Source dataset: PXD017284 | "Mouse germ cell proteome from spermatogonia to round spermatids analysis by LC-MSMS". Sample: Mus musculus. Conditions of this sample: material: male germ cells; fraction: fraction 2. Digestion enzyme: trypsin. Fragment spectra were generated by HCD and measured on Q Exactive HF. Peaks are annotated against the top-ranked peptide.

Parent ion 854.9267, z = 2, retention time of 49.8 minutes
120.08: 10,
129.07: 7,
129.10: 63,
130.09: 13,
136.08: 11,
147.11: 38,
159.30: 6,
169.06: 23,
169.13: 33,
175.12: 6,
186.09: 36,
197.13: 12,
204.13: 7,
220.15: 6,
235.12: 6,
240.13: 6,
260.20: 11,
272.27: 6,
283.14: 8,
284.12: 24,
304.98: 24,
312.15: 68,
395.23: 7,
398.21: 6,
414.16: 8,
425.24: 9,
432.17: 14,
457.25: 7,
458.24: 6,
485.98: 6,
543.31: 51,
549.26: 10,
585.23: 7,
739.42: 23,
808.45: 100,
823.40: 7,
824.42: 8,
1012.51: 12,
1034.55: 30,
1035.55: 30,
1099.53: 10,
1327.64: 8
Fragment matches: y1 +K at 147.11, y2 +L at 260.20, y5 +PAD at 543.31, y8 +PPA at 808.45, y10 +GM[+15.9949] at 1012.51, y11 +S at 1099.53, y13 +DL at 1327.64, b2 +GQ at 186.09, b3 +P at 283.14, y1-H2O at 129.10, y1-NH3 at 130.09, b2-NH3 at 169.06, APA internal at 240.13, PAD internal at 284.12, PVD internal at 312.15, PVDL internal at 425.24, PPAPAD internal at 549.26
Peptide candidates: {"GQPVDLSGM[+15.9949]PPAPADLK": "99%"}
Elemental formula: C74H121N19O25S | Monoisotopic mass: 1707.8502 Da | Matched intensity: 62% | Bonds covered: 9 of 16 | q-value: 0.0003 | Protein match: Coiled-coil and C2 domain-containing protein 1B (Cc2d1b, Q8BRN9) | Taxon: Mus musculus | Measured neutral mass: 1707.839 Da | Order not fixed by the main ion series: G1-Q2, D5-L6, G8-M9, P10-A12, P13-D15